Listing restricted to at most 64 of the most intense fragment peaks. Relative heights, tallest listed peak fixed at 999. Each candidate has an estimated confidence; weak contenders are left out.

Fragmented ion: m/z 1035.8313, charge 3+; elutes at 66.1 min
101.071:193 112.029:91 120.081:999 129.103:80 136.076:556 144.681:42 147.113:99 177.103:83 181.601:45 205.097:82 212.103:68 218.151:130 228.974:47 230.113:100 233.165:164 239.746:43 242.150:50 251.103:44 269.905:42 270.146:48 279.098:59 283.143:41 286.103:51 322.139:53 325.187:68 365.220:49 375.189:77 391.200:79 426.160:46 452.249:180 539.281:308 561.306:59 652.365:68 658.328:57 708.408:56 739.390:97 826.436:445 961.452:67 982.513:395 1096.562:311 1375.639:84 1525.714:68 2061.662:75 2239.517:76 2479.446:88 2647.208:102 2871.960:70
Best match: FLQTALNSSESSVGFYDYNGVSSISSFAK
P(correct): 90%
Modifications: none
Calculated mass: 3104.4615 Da
Precursor mass error: +3.4 ppm
Explained intensity: 79%
Bond coverage: 11 of 28
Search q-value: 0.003
From protein: Methyl-accepting chemotaxis protein (TPE_1408, S5ZZV9)
Measured neutral mass: 3104.472 Da
Peptide ends: one end was not made by the enzyme
Peak assignments:
120.08  imm F
136.08  imm Y
826.44  y8
982.51  y10
1096.56  y11
539.28  y5
101.07  imm Q
452.25  y4
233.17  a2
218.15  y2
230.11  internal-QT
147.11  y1
739.39  y7
177.10  internal-GF-CO
205.10  internal-GF
129.10  y1-H2O
391.20  internal-SVGF
375.19  internal-SSIS
652.37  y6
212.10  internal-QT-H2O
279.10  internal-YD
561.31  b5
322.14  internal-SSF
242.15  internal-LQ
365.22  y3
270.15  y5²⁺
251.10  internal-YD-CO

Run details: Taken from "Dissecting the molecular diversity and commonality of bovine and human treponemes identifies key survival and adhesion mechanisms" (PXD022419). Sample details: organism: Treponema pedis; material: cell pellet. enzyme=trypsin. For these measurements the instrument was Q Exactive.